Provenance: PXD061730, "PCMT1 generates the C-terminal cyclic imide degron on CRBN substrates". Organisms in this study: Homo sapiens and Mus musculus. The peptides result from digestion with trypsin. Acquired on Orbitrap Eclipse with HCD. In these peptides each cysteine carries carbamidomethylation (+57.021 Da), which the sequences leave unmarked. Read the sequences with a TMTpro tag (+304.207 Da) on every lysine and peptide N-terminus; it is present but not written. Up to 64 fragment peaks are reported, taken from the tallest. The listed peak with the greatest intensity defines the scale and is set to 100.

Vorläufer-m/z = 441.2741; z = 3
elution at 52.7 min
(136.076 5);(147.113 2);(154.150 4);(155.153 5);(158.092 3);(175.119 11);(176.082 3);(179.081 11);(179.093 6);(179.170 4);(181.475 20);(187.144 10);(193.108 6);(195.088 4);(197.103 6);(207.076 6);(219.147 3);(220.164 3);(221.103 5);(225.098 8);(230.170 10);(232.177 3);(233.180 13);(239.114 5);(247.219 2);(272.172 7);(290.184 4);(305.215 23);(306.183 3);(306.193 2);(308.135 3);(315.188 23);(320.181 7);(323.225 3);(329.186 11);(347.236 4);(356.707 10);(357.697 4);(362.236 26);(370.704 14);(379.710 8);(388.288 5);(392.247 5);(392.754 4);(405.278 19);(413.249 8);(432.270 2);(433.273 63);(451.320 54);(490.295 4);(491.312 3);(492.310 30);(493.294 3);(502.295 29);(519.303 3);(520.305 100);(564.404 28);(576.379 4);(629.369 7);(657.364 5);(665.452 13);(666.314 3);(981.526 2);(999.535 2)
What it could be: {"GASHTLK": 0.90, "GASHTIK": 0.05}
The I/L forms fit the peaks equally well.
Calculated monoisotopic mass: 1320.8011 Da
Precursor mass error: -0.5 ppm
Explained intensity: 66%
Measured neutral mass: 1320.800 Da
Residues the ladder does not order: none
Annotated peaks, taking the likeliest candidate: 197.103 (internal SH-CO), 221.103 (internal HT-H2O), 225.098 (internal SH), 239.114 (internal HT), 305.215 (cleaved tag), 320.181 (b4-H2O^2), 329.186 (b4^2), 362.236 (b1), 370.704 (b5-H2O^2), 379.710 (b5^2), 392.754 (y4-H2O^2), 405.278 (a2), 433.273 (b2), 451.320 (y1), 492.310 (a3), 502.295 (b3-H2O), 520.305 (b3), 564.404 (y2), 629.369 (a4), 657.364 (b4), 665.452 (y3)